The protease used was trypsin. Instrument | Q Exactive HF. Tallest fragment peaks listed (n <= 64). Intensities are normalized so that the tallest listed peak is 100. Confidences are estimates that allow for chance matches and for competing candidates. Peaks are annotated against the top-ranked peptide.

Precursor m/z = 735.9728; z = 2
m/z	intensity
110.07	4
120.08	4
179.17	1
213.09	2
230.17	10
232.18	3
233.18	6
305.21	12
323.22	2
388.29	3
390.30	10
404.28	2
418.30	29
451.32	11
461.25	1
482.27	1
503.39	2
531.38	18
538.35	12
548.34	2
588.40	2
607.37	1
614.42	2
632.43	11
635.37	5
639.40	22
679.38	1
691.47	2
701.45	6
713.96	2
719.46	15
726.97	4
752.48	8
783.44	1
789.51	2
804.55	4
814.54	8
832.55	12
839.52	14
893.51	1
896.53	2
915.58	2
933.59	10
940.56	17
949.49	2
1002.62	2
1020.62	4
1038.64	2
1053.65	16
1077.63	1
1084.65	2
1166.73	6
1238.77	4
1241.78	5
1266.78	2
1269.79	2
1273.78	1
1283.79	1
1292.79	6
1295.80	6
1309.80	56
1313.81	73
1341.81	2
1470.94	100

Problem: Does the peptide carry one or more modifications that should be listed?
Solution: Yes, this peptide has a TMTpro tag on the N-terminus and a TMTpro tag on K8.

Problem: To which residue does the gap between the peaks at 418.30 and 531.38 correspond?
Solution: The spacing of 113.08 matches leucine or isoleucine (L/I), whose residue mass is 113.08.

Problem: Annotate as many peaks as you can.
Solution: 451.32 -> y1, 538.35 -> y2, 639.40 -> y3, 752.48 -> y4, 839.52 -> y5, 940.56 -> y6, 1053.65 -> y7, 418.30 -> b1, 531.38 -> b2, 632.43 -> b3, 719.46 -> b4, 832.55 -> b5, 933.59 -> b6, 1020.62 -> b7, 614.42 -> b3-H2O, 701.45 -> b4-H2O, 814.54 -> b5-H2O, 915.58 -> b6-H2O, 1002.62 -> b7-H2O, 390.30 -> a1, 503.39 -> a2, 691.47 -> a4, 804.55 -> a5, 726.97 -> precursor-H2O 2+, 1470.94 -> precursor, 305.21 -> intact tag

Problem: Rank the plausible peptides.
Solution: (tmtpro)-LLTSITSK(tmtpro) [99%]

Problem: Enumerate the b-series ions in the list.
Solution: b1, b2, b3, b4, b5, b6 and b7.

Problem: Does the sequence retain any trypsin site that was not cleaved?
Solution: No site was missed.

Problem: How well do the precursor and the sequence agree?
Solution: Error -0.3 ppm vs. calculated m/z 735.9730.